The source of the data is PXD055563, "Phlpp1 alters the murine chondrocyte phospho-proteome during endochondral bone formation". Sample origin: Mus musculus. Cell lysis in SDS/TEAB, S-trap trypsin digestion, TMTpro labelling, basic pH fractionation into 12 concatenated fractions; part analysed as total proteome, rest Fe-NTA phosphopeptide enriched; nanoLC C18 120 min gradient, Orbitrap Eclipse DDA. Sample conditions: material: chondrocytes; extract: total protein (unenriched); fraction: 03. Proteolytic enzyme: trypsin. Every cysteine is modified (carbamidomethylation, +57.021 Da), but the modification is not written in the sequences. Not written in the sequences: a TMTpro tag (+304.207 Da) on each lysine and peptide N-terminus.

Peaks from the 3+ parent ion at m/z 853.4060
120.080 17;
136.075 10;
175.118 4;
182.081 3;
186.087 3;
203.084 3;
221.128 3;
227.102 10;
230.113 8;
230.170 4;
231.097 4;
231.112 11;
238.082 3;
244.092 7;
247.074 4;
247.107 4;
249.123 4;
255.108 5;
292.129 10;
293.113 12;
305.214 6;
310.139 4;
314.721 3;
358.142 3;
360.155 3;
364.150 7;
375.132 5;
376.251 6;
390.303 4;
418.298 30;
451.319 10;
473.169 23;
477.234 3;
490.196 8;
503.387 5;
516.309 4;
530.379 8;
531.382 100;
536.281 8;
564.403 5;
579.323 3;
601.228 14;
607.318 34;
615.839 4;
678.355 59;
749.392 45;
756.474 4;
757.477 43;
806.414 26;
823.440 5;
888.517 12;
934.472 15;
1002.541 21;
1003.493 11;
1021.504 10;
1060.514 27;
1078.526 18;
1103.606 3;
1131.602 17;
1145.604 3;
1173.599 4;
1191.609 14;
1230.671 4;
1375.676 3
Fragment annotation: y1 at 182.081; y2 at 310.139; b1 at 376.251; b2 at 536.281; b3 at 607.318; b4 at 678.355; b5 at 749.392; b6 at 806.414; b7 at 934.472; b8 at 1021.504; b9 at 1078.526; b10 at 1191.609; y2-H2O at 292.129; y2-NH3 at 293.113; b8-H2O at 1003.493; b9-H2O at 1060.514; b10-H2O at 1173.599; b12-H2O at 1375.676; a3 at 579.323; internal GQ at 186.087; internal MA at 203.084; internal FT-CO at 221.128; internal TQ at 230.113; internal FT-H2O at 231.112; internal FT at 249.123; internal YEA at 364.150; internal ALYE at 477.234; immonium F at 120.080; immonium Y at 136.075; intact tag at 305.214
Peptide: ACAAAGQSGLMALYEAMFTQY (99%)
Modified residues: only the fixed ones
Share of listed intensity explained: 50%
Bonds covered: 12 of 20
Observed mass: 2557.196 Da
Termini: one end was not made by the enzyme